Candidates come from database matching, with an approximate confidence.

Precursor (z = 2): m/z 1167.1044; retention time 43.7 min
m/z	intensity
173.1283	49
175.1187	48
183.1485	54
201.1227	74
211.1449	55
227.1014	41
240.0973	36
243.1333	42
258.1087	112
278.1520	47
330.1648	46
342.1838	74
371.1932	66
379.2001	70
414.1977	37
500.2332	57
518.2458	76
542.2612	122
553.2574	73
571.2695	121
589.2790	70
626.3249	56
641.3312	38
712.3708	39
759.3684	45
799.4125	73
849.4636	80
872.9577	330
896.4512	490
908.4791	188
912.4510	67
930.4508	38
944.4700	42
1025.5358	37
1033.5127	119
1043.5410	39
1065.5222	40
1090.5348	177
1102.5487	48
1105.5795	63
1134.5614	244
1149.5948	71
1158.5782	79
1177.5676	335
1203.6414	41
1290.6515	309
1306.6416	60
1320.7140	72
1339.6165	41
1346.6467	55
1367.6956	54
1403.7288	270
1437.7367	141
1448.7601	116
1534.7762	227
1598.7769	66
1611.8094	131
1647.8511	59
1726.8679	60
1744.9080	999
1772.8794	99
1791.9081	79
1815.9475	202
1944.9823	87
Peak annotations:
mz,ion
278.1520,y2 +MK
379.2001,y3 +T
542.2612,y4 +Y
641.3312,y5 +V
712.3708,y6 +A
896.4512,y8 +PS
1033.5127,y9 +H
1090.5348,y10 +G
1177.5676,y11 +S
1290.6515,y12 +L
1403.7288,y13 +L
1647.8511,y15 +IM
1744.9080,y16 +P
872.9577,y16^2+
1815.9475,y17 +A
908.4791,y17^2+
1944.9823,y18 +E
518.2458,b5
589.2790,b6 +A
799.4125,b8 +PI
930.4508,b9 +M
1043.5410,b10 +L
1437.7367,b14
1534.7762,b15 +P
1791.9081,b18 +SAV
759.3684,y14-NH3^2+
258.1087,b3-H2O
371.1932,b4-H2O
500.2332,b5-H2O
571.2695,b6-H2O
912.4510,b9-H2O
1025.5358,b10-H2O
1158.5782,precursor-NH3^2+
173.1283,int SL-CO
183.1485,int PI-CO
201.1227,int SL
211.1449,int PI
243.1333,int LE
330.1648,int SLE
342.1838,int PIM
Hits:
  TSSLEAPIMLLSGHPSAVYTMK | fairly high, 90%
Modified residues: none
Molecular formula: C103H169N25O32S2
Theoretical neutral mass: 2332.1807 Da
Precursor mass error: +5.8 ppm
Bonds covered: 17 of 21

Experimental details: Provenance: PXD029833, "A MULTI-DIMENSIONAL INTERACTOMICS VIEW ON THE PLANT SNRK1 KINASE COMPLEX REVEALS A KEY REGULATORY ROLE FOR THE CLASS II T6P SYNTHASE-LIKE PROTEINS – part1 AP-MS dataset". Organism: Arabidopsis thaliana. Digestion enzyme: trypsin.